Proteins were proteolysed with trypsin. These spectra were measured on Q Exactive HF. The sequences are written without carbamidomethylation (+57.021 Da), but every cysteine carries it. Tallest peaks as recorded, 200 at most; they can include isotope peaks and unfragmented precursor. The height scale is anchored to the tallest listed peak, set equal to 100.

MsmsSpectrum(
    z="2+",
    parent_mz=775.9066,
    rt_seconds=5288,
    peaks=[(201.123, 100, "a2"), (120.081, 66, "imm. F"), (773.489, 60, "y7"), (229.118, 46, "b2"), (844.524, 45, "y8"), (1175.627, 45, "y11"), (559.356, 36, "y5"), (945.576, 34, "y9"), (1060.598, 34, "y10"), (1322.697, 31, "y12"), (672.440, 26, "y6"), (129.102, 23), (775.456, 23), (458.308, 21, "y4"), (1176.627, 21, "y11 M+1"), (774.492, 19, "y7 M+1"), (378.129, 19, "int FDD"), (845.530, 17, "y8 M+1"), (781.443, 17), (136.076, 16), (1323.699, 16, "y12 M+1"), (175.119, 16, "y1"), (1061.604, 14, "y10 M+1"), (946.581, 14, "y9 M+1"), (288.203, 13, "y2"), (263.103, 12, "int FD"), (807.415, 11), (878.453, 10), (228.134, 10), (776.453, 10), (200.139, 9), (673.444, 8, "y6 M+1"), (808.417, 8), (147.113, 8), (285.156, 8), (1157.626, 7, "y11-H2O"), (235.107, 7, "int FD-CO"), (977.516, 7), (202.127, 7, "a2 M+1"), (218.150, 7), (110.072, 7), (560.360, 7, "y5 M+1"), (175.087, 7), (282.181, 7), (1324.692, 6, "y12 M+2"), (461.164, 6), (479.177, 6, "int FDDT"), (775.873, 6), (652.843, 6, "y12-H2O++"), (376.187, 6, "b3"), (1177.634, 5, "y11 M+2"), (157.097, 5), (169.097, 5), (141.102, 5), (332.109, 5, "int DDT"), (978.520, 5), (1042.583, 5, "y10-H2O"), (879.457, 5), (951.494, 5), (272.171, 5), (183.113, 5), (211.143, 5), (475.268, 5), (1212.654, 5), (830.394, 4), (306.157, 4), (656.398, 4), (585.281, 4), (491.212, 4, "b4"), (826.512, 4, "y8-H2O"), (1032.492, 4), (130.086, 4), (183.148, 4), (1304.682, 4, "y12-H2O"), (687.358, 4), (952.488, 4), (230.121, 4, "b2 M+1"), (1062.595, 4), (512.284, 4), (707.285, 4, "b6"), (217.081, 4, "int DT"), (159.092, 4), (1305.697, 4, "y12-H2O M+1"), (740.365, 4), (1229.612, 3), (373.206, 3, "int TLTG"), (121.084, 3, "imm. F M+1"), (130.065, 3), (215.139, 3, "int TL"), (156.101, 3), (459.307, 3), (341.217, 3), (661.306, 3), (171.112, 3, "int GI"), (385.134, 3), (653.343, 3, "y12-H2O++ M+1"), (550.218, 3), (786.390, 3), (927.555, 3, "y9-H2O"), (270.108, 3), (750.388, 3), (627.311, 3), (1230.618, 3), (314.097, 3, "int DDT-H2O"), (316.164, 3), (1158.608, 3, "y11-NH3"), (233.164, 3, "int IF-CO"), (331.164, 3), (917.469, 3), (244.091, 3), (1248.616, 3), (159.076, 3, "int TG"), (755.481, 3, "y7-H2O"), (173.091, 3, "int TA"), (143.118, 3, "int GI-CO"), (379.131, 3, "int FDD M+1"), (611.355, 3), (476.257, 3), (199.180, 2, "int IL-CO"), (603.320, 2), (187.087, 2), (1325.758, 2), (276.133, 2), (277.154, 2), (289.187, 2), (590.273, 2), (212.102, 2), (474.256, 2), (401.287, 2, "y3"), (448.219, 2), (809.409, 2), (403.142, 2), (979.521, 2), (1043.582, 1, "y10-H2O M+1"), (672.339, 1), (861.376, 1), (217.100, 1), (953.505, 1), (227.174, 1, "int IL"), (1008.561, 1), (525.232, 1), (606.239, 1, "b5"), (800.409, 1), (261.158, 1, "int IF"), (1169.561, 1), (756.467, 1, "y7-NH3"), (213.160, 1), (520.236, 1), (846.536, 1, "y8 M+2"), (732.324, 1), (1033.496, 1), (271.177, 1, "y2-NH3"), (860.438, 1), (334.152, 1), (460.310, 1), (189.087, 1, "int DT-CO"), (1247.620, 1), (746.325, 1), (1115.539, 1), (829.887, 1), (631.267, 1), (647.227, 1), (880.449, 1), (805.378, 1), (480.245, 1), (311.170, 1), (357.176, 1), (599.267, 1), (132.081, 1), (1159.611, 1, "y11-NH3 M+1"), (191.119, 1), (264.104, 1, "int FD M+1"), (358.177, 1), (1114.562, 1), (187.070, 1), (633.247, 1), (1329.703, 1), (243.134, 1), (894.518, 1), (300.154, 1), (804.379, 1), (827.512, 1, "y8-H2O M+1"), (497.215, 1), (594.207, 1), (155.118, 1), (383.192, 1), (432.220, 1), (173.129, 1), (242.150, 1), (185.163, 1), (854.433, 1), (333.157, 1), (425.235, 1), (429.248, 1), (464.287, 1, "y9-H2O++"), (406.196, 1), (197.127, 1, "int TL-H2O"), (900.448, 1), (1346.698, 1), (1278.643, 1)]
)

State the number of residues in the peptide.
The peptide has 14 residues.

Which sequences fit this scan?
DIFDDTATLTGILR (confidence 99%)
Probable second peptide in the scan: GVQYLNEIKDSVVAGFQWAAK [z=3] - 147.113 -> y1, 157.097 -> b2, 218.150 -> y2, 285.156 -> b3, 289.187 -> y3, 448.219 -> b4, 475.268 -> y4, 750.388 -> y6, 807.415 -> y7, 878.453 -> y8, 917.469 -> b8, 977.516 -> y9, 1247.620 -> b11, 1278.643 -> y12, 1346.698 -> b12